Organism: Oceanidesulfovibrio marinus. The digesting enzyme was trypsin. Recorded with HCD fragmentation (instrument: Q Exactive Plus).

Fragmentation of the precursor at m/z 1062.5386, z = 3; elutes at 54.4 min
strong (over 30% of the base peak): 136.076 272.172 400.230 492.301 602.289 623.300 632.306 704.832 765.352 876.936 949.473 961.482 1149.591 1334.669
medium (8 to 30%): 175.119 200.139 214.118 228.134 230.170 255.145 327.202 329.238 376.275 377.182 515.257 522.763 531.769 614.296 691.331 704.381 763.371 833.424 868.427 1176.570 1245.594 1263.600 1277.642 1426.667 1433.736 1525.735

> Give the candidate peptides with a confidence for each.
[TMT6plex]-VYPDEQTNSYVNLVGQSLALYSDQPR, near certain, 99%

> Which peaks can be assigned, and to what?
1334.669 -> y12; 602.289 -> y5; 765.352 -> y6; 400.230 -> y3; 272.172 -> y2; 949.473 -> y8; 136.076 -> immonium Y; 492.301 -> b2; 961.482 -> b6; 1149.591 -> y10; 1433.736 -> y13; 327.202 -> int. VNL; 833.424 -> b5; 329.238 -> b1; 704.381 -> b4; 1176.570 -> b8; 1426.667 -> b10; 515.257 -> y4; 1263.600 -> b9; 1525.735 -> b11; 228.134 -> int. NL; 1245.594 -> b9-H2O; 175.119 -> y1; 214.118 -> int. VN; 230.170 -> cleaved tag; 377.182 -> int. YVN; 200.139 -> int. NL-CO; 255.145 -> y2-NH3; 1277.642 -> y11

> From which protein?
Peptidase M48 (E8L03_08090, A0ABX6NH11), residues 82 to 107; number of other genes with the same peptide: 1.

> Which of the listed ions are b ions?
b1, b2, b4, b5, b6, b8, b9, b10 and b11.

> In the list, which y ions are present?
y1, y2, y3, y4, y5, y6, y8, y10, y11, y12 and y13.

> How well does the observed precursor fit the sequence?
Using the theoretical m/z of 1062.5366, one obtains an error of +1.9 ppm.